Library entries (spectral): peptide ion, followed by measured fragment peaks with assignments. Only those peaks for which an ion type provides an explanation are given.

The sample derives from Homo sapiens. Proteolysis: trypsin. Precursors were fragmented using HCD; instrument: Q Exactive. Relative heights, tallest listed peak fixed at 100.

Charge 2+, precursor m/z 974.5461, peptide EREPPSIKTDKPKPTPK
226.154 → 5 = y2-H2O,
244.165 → 12 = y2,
269.123 → 2 = b2-NH3,
286.150 → 2 = b2,
387.198 → 2 = a3,
415.193 → 18 = b3,
424.256 → 12 = y4-H2O,
442.265 → 20 = y4,
570.359 → 2 = y5,
641.344 → 2 = b11²⁺,
667.412 → 13 = y6,
745.406 → 2 = b13-NH3²⁺,
753.915 → 10 = b13²⁺,
777.493 → 2 = y7-H2O,
795.506 → 36 = y7,
802.441 → 2 = b14²⁺,
809.412 → 2 = b7,
843.959 → 14 = b15-H2O²⁺,
852.965 → 31 = b15²⁺,
901.496 → 6 = b16²⁺,
910.025 → 16 = y16²⁺,
937.511 → 2 = b8,
965.539 → 100 = precursor-H2O²⁺,
1011.573 → 2 = y9,
1135.567 → 2 = b10-H2O,
1139.681 → 2 = y10,
1153.583 → 42 = b10,
1281.675 → 16 = b11,
1488.809 → 5 = b13-H2O,
1506.825 → 31 = b13,
1533.898 → 13 = y14,
1662.937 → 2 = y15
Posterior probability: 99%

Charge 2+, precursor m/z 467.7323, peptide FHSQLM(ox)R
110.071 → 38 = imm. H,
112.087 → 1 = imm. R-NH3,
120.081 → 13 = imm. F,
158.092 → 2 = y1-NH3,
175.119 → 9 = y1,
216.097 → 3 = internal SQ,
225.098 → 5 = internal HS,
257.139 → 22 = a2,
258.156 → 2 = y2-CH4SO,
285.134 → 63 = b2,
305.128 → 1 = y2-NH3,
322.154 → 1 = y2,
329.182 → 2 = internal SQL,
354.155 → 3 = b3-H2O,
362.198 → 25 = y6-CH4SO²⁺,
371.239 → 3 = y3-CH4SO,
372.166 → 4 = b3,
385.192 → 11 = y6-H2O²⁺,
394.197 → 21 = y6²⁺,
418.213 → 9 = y3-NH3,
435.237 → 2 = y3,
435.732 → 5 = precursor-CH4SO²⁺,
458.726 → 3 = precursor-H2O²⁺,
499.298 → 12 = y4-CH4SO,
563.296 → 6 = y4,
586.329 → 100 = y5-CH4SO,
613.308 → 1 = b5,
632.317 → 3 = y5-H2O,
650.327 → 40 = y5,
723.388 → 6 = y6-CH4SO,
787.386 → 2 = y6
Posterior probability: 99%

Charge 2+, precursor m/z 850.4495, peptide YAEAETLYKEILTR
102.055 → 15 = imm. E,
136.076 → 72 = imm. Y,
173.092 → 7 = internal AE-CO,
175.119 → 35 = y1,
201.087 → 27 = internal AE,
207.113 → 56 = a2,
215.139 → 13 = internal TL,
235.108 → 66 = b2,
272.124 → 11 = internal AEA,
276.167 → 10 = y2,
330.128 → 12 = internal EAE,
364.150 → 41 = b3,
389.251 → 16 = y3,
401.167 → 12 = internal AEAE,
435.186 → 22 = b4,
502.335 → 22 = y4,
568.837 → 12 = y9²⁺,
624.353 → 7 = y10-H2O²⁺,
631.376 → 30 = y5,
633.362 → 7 = y10²⁺,
647.270 → 7 = b6-H2O,
665.277 → 9 = b6,
668.876 → 30 = y11²⁺,
724.394 → 12 = y12-H2O²⁺,
733.400 → 26 = y12²⁺,
759.471 → 55 = y6,
768.915 → 19 = y13²⁺,
769.416 → 23 = y13²⁺ iso1,
841.448 → 16 = precursor-H2O²⁺,
841.947 → 18 = precursor-H2O²⁺ iso1,
922.534 → 100 = y7,
1035.618 → 60 = y8,
1136.666 → 89 = y9,
1198.566 → 7 = b10,
1265.710 → 56 = y10,
1336.747 → 44 = y11,
1465.791 → 23 = y12
Posterior probability: 99%

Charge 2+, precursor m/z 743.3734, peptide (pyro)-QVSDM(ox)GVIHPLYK
101.071 → 5 = imm. Q,
110.071 → 20 = imm. H,
129.102 → 38 = y1-H2O,
130.086 → 15 = y1-NH3,
136.076 → 18 = imm. Y,
147.113 → 25 = y1,
183.113 → 11 = a2,
203.066 → 8 = internal SD,
211.108 → 6 = b2,
211.144 → 7 = internal PL,
235.119 → 6 = internal HP,
251.150 → 7 = internal IH,
263.069 → 6 = internal DM(ox),
298.140 → 5 = b3,
304.131 → 5 = internal M(ox)GV,
310.176 → 37 = y2,
350.101 → 11 = internal SDM(ox),
374.207 → 9 = internal PLY,
395.156 → 12 = b4-H2O,
407.122 → 4 = internal SDM(ox)G,
407.240 → 6 = internal GVIH,
413.166 → 28 = b4,
423.260 → 10 = y3,
505.294 → 9 = y9-CH4SO²⁺,
520.312 → 100 = y4,
537.293 → 10 = y9²⁺,
553.226 → 12 = b6-CH4SO,
560.201 → 19 = b5,
594.806 → 5 = y10²⁺,
599.214 → 5 = b6-H2O,
617.222 → 32 = b6,
638.325 → 5 = y11²⁺,
652.292 → 11 = b7-CH4SO,
657.370 → 28 = y5,
688.298 → 10 = a7,
711.374 → 18 = precursor-CH4SO²⁺,
716.290 → 17 = b7,
770.455 → 41 = y6,
869.522 → 8 = y7,
902.435 → 11 = b9-CH4SO,
926.544 → 42 = y8,
938.439 → 5 = a9,
966.436 → 11 = b9,
1009.579 → 5 = y9-CH4SO,
1073.575 → 6 = y9,
1176.569 → 7 = b11
Posterior probability: 99%

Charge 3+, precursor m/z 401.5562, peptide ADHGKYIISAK
110.071 → 64 = imm. H,
129.102 → 100 = y1-H2O,
130.086 → 55 = y1-NH3,
136.076 → 55 = imm. Y,
147.113 → 72 = y1,
159.076 → 16 = a2,
186.124 → 10 = internal GK,
187.071 → 9 = b2,
195.088 → 13 = internal HG,
200.139 → 10 = y2-H2O,
201.123 → 12 = y2-NH3,
218.150 → 41 = y2,
253.093 → 17 = internal DH,
305.182 → 100 = y3,
306.119 → 16 = b3-H2O,
323.182 → 13 = internal HGK,
324.130 → 19 = b3,
327.653 → 9 = b6-H2O²⁺,
336.658 → 8 = b6²⁺,
339.535 → 13 = y9³⁺,
381.151 → 10 = b4,
418.265 → 77 = y4,
486.244 → 8 = internal HGKY,
508.798 → 15 = y9²⁺,
509.246 → 20 = b5,
531.349 → 21 = y5,
654.298 → 18 = b6-H2O,
672.308 → 19 = b6,
694.412 → 13 = y6,
785.393 → 14 = b7
Posterior probability: 99%